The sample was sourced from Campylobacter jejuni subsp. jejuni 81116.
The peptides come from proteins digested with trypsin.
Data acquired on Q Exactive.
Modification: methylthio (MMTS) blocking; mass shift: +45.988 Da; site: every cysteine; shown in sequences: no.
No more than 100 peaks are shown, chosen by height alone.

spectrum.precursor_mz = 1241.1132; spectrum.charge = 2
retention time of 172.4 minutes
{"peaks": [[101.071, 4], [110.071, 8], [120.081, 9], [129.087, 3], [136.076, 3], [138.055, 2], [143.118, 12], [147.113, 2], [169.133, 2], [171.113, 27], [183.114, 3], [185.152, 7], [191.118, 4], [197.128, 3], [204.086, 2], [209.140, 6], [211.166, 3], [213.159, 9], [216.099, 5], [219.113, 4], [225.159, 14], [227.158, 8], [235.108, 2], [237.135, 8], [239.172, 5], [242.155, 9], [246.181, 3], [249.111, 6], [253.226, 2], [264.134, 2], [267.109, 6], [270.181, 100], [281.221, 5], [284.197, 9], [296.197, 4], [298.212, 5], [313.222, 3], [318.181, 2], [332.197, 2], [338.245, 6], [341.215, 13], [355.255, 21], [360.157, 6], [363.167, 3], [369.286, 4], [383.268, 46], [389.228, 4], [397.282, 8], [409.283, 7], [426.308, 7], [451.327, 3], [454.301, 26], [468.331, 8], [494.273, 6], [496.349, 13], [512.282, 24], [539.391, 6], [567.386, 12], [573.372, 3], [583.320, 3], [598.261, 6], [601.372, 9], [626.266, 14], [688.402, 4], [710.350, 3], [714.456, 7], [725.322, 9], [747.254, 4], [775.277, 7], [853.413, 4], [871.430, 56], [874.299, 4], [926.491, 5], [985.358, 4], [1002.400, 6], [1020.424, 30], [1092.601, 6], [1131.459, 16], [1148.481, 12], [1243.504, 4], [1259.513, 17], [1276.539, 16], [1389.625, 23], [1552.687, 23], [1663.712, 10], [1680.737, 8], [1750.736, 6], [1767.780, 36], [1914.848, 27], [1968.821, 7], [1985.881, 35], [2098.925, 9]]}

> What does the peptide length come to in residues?
A total of 21 residues.

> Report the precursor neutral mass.
From (m/z − 1.00728) × 2 we get 2480.212 Da.

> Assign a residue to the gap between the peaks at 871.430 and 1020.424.
A residue mass of 148.997, that of cysteine (C) with methylthio (MMTS) blocking, matches the observed gap of 148.994.

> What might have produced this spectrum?
* GLVLIAFSQYLQQCPFDEHVK: 0.99

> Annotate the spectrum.
b3 (270.181) | y7 (871.430) | b4 (383.268) | y14 (1767.780) | y16 (1985.881) | y8 (1020.424) | y15 (1914.848) | b2 (171.113) | y4 (512.282) | y12 (1552.687) | y11 (1389.625) | y10-NH3 (1259.513) | y10 (1276.539) | y9-NH3 (1131.459) | b5 (496.349) | a2 (143.118) | y9 (1148.481) | b6 (567.386) | y13-NH3 (1663.712) | Imm-F (120.081) | internal-PFDEHV (725.322) | internal-LV (213.159) | Imm-H (110.071) | y13 (1680.737) | internal-HV (237.135) | internal-VLIA (397.282) | b7 (714.456) | internal-PFD (360.157) | a6 (539.391) | b10 (1092.601) | internal-EH (267.109) | y4-H2O (494.273) | internal-HV-CO (209.140) | internal-LIA (298.212) | internal-SQ (216.099) | y7-H2O (853.413) | Imm-Q (101.071) | internal-AF (219.113) | internal-AF-CO (191.118) | y2 (246.181) | internal-FSQ (363.167) | Imm-Y (136.076) | y1 (147.113) | internal-IAF (332.197) | internal-FS (235.108)